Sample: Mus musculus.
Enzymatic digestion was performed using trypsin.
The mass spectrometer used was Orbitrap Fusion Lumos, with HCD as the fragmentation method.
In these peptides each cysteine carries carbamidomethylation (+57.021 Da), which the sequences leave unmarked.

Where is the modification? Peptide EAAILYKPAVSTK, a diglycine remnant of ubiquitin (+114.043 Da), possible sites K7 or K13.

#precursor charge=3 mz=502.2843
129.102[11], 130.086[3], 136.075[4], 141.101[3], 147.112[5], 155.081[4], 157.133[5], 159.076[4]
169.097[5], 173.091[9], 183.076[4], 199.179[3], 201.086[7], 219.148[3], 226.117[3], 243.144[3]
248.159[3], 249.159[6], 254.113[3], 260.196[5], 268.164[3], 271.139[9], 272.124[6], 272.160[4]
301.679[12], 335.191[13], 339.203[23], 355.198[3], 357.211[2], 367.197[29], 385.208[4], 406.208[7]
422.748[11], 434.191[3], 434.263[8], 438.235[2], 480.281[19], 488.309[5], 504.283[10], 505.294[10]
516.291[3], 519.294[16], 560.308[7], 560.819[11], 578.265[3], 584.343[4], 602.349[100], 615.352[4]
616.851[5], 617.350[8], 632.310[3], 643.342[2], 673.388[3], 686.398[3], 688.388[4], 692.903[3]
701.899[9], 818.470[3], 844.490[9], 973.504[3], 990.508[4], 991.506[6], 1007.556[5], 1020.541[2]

The observation of y6(2+) at 301.679, y3 at 335.191 and y6 at 602.349 is consistent with K7 and inconsistent with K13. Localized to K7: EAAILYK(gg)PAVSTK.

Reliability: 99%
Assignments: 147.112 y1 | 248.159 y2 | 335.191 y3 | 434.263 y4 | 505.294 y5 | 602.349 y6 | 301.679 y6(2+) | 844.490 y7 | 422.748 y7(2+) | 1007.556 y8 | 504.283 y8(2+) | 560.819 y9(2+) | 201.086 b2 | 272.124 b3 | 385.208 b4 | 129.102 y1-H2O | 130.086 y1-NH3 | 584.343 y6-H2O | 183.076 b2-H2O | 254.113 b3-H2O | 367.197 b4-H2O | 480.281 b5-H2O | 643.342 b6-H2O | 173.091 a2 | 357.211 a4 | 141.101 int. PA-CO | 169.097 int. PA | 268.164 int. PAV | 355.198 int. PAVS | 406.208 int. YK(gg) | 519.294 int. LYK(gg) | 136.075 imm Y